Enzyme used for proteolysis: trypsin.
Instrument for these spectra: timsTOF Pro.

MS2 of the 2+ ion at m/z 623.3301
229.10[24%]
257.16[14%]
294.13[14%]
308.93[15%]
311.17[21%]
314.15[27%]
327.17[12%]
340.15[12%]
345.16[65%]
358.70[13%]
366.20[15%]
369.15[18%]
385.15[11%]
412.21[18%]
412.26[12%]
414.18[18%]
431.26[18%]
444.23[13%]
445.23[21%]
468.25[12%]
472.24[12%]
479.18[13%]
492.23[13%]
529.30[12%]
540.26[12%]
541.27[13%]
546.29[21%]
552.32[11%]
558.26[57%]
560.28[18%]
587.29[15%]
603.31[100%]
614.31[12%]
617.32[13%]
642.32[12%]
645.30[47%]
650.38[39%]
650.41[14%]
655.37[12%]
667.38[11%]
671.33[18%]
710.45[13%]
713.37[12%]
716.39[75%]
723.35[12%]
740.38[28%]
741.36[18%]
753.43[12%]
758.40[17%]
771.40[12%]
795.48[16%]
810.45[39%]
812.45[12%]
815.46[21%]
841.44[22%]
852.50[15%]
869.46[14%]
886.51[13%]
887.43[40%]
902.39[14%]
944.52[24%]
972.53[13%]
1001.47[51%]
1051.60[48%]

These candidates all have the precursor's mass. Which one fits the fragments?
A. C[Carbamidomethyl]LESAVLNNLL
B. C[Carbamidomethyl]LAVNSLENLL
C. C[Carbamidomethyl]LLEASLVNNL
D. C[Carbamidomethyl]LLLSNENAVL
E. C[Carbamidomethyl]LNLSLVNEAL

Option B. The number of matched b and y ions is 3 for A, 8 for B, 2 for C, 1 for D and 1 for E.

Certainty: confident, 99%
Peak labels: 345.16 b3 | 444.23 b4 | 540.26 b5-H2O | 558.26 b5 | 614.31 p-H2O^2+ | 645.30 b6 | 740.38 b7-H2O | 741.36 b7-NH3 | 758.40 b7 | 887.43 b8 | 972.53 y9 | 1001.47 b9